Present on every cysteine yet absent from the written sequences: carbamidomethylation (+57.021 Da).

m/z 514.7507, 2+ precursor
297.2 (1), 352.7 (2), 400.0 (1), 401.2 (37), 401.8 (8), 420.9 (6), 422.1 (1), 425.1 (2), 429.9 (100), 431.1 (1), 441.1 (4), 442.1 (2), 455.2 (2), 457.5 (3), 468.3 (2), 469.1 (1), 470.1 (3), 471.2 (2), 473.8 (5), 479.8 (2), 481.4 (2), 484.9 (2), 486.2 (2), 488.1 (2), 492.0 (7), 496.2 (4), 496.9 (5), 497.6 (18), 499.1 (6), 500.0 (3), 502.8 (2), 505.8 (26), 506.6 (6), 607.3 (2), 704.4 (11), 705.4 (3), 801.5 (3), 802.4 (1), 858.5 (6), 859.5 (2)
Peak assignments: 401.2 y7^2; 429.9 y8^2; 505.8 parent-H2O^2; 704.4 y6; 705.4 y6+i; 801.5 y7; 802.4 y7+i; 858.5 y8; 859.5 y8+i
Sequences that fit:
- GIGPPSGCQR 98%
Chemical formula: C41H69N15O14S; Precursor mass error: -0.1 ppm; Share of listed intensity explained: 63%; Bonds covered: 3 of 9; Species: Mus musculus; Order taken from the database: G1-I2, P5-R10

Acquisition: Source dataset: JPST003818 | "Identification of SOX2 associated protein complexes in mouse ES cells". The sample was obtained from Mus musculus. The sample: strain: E14 embryonic stem cells; material: whole-cell extract; genotype: stable expression of Flag-HA-tagged SOX2; treatment: pull-down bait: Flag-HA-SOX2; extract: tandem affinity purification (anti-Flag M2, anti-HA), SDS-PAGE gel band. Peptides were produced with trypsin as the protease. MS instrument: LTQ Orbitrap Velos Pro. Fragment masses are of low resolution, good to about 0.5 m/z.